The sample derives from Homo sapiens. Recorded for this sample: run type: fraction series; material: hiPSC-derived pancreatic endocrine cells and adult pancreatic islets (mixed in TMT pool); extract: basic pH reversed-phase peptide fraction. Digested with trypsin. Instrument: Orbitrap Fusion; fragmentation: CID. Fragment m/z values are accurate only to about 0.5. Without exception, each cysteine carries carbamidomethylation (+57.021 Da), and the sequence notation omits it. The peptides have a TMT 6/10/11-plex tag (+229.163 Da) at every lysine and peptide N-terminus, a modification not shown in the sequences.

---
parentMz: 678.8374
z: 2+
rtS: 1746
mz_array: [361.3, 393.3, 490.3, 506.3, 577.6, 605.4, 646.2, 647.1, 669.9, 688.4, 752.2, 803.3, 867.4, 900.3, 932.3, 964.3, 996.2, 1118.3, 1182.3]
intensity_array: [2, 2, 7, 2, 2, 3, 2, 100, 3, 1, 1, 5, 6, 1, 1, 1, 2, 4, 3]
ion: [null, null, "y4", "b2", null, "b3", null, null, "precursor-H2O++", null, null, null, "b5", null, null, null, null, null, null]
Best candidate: YLVM(ox)DEADR
ID confidence: high
Modifications: oxidation on M4 | Formula: C55[13C]4H94N13[15N]O20S | Calculated mass: 1355.6594 Da | Error: +0.6 ppm | Explained intensity: 14% | Backbone bonds with an ion: 3 of 8 | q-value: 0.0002 | Precursor neutral mass: 1355.660 Da | Order taken from the database: Y1-L2, M4-D5, E6-R9